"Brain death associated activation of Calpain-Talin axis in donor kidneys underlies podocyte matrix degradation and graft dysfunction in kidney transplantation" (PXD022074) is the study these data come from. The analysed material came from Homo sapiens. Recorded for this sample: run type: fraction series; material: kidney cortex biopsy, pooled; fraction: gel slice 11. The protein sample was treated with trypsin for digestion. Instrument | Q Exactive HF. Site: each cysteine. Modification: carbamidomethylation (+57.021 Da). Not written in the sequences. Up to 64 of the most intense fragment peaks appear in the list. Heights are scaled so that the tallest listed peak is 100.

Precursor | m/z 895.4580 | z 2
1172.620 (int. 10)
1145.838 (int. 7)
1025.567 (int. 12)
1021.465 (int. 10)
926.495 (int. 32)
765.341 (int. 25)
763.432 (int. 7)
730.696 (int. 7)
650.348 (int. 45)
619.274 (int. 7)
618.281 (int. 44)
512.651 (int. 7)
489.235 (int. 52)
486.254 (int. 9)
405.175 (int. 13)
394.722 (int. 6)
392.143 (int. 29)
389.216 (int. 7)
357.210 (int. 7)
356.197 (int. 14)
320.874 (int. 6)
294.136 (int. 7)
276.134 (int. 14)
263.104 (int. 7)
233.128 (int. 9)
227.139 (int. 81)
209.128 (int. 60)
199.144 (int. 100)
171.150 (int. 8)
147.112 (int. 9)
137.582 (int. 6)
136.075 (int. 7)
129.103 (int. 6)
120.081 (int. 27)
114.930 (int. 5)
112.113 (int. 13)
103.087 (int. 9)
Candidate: (+26.02)-ISFDEFVYIFQEVK - fairly confident, 90%
Modifications: an acetaldehyde adduct on the N-terminus
Mass error: +2.2 ppm
Explained intensity: 87%
Bonds covered: 8 of 13
Protein: Plastin-3 (PLS3, P13797)
Protein positions: 72-85
Taxon: Homo sapiens
Measured neutral mass: 1788.901 Da
Residues whose order the peaks leave open: I1-S2, F3-D4, F10-V13
Peak annotations: {"y1": 147.112, "y5": 650.348, "y6": 763.432, "y7": 926.495, "y8": 1025.567, "y9": 1172.620, "b2": 227.139, "b4": 489.235, "b5": 618.281, "b6": 765.341, "y1-H2O": 129.103, "y3-H2O": 357.210, "y4-NH3": 486.254, "b2-H2O": 209.128, "b3-H2O": 356.197, "a1": 112.113, "a2": 199.144, "int FD": 263.104, "int FQ": 276.134, "int IFQ": 389.216, "int FDE": 392.143, "int FQE": 405.175, "imm(F)": 120.081, "imm(Y)": 136.075}